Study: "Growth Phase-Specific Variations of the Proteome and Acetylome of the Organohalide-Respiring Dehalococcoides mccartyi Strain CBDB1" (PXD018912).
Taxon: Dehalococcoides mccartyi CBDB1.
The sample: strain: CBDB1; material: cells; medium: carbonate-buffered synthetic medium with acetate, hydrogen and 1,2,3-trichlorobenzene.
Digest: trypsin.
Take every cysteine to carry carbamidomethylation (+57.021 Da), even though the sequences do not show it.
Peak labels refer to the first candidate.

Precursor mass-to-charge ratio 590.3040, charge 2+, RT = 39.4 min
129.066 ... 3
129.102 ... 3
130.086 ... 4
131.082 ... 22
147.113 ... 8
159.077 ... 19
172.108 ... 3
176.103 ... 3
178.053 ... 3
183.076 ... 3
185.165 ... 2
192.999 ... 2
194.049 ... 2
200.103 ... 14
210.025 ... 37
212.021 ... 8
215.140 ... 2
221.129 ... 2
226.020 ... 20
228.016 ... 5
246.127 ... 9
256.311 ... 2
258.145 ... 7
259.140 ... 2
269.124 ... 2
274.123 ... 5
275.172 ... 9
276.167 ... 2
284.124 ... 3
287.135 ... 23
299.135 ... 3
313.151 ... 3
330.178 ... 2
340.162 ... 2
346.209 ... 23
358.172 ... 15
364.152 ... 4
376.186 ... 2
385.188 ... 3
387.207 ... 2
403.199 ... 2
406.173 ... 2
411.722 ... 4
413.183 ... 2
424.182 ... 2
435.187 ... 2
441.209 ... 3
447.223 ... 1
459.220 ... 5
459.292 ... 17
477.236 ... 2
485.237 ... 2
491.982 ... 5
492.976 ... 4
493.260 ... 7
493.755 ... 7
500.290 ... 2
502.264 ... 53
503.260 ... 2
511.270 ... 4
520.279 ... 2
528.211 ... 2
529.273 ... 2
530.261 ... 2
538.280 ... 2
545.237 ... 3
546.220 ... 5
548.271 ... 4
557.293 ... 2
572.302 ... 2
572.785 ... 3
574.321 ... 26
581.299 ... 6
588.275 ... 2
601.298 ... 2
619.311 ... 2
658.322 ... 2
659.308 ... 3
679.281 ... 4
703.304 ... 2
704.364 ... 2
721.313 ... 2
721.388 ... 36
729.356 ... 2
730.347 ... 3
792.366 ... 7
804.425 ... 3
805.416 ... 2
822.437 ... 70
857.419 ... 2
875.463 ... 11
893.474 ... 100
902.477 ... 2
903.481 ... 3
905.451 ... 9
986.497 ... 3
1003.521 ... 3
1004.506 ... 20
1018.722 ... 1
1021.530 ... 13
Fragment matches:
129.10  y1-H2O
130.09  y1-NH3
131.08  a2
147.11  y1
159.08  b2
172.11  int AQ-CO
200.10  int AQ
258.15  y2-NH3
259.14  a3
269.12  b3-H2O
275.17  y2
287.14  b3
330.18  a4
340.16  b4-H2O
346.21  y3
358.17  b4
364.15  int TFD
376.19  int FDI
411.72  y7²⁺
435.19  int ATFD
441.21  b5-H2O
447.22  int FDIA
459.22  b5
459.29  y4
477.24  int TFDI
502.26  y9-H2O²⁺
511.27  y9²⁺
538.28  y10-NH3²⁺
557.29  y5-NH3
574.32  y5
581.30  prec-H2O²⁺
588.28  b6-H2O
703.30  b7-H2O
704.36  y6-NH3
721.31  b7
721.39  y6
804.43  y7-H2O
805.42  y7-NH3
822.44  y7
875.46  y8-H2O
893.47  y8
1003.52  y9-H2O
1004.51  y9-NH3
1021.53  y9
Best hit: SAQATFDIAQK
Est. probability: 99%
Theoretical neutral mass: 1178.5932 Da
Mass error: +0.3 ppm
Explained intensity: 71%
Bond coverage: 9 of 10
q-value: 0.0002
Protein: IPT/TIG domain-containing protein (cbdbA294, A0A916KLT9)
Organism: Dehalococcoides mccartyi